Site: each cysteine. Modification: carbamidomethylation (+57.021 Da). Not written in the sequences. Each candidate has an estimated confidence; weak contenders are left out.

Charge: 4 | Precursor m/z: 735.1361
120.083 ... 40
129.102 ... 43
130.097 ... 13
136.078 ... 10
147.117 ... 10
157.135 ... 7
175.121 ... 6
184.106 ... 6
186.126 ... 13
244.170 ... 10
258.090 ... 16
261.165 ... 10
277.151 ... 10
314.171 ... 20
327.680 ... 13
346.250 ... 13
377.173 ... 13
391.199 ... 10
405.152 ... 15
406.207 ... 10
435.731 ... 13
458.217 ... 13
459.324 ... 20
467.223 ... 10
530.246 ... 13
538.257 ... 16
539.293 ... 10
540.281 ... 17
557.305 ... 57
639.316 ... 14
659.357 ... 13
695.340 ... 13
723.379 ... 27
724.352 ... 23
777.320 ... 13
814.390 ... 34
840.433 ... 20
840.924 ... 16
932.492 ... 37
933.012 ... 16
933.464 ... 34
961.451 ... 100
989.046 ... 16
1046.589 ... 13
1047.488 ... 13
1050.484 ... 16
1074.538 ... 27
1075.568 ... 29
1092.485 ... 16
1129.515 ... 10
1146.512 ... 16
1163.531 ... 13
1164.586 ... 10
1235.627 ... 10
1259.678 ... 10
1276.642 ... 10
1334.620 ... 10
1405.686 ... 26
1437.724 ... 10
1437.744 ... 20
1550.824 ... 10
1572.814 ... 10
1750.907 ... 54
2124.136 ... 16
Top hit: KIGGSNPCFIIAEIGQNHQGDIEIAKK - 0.90
Mods: only the fixed ones; Molecular formula: C128H209N37O40S; Share of listed intensity explained: 53%; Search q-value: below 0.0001; Neutral mass: 2936.515 Da
Ions assigned: 120.08 imm. F, 129.10 y(1)-H2O, 258.09 internal-PC, 314.17 internal-IAE, 327.68 b(7)^2, 346.25 y(3), 459.32 y(4), 539.29 b(6)-H2O, 540.28 b(6)-NH3, 557.31 b(6), 814.39 b(8), 840.43 y(15)^2, 932.49 y(17)^2, 933.46 a(9), 961.45 b(9), 989.05 y(18)^2, 1074.54 b(10), 1235.63 y(11)-NH3, 1437.74 y(13), 1550.82 y(14), 1750.91 y(16), 2124.14 y(19)

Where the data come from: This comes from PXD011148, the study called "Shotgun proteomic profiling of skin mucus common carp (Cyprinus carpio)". The sample analysed here came from Cyprinus carpio. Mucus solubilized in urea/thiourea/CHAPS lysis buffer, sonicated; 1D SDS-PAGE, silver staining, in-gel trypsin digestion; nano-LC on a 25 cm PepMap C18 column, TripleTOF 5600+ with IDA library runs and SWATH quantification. The sample: material: skin mucus; treatment: Ichthyophthirius multifiliis exposure by cohabitation; time: 1 day post-exposure; group: exposed 1 day. Proteins were proteolysed with trypsin. Instrument: TripleTOF 5600.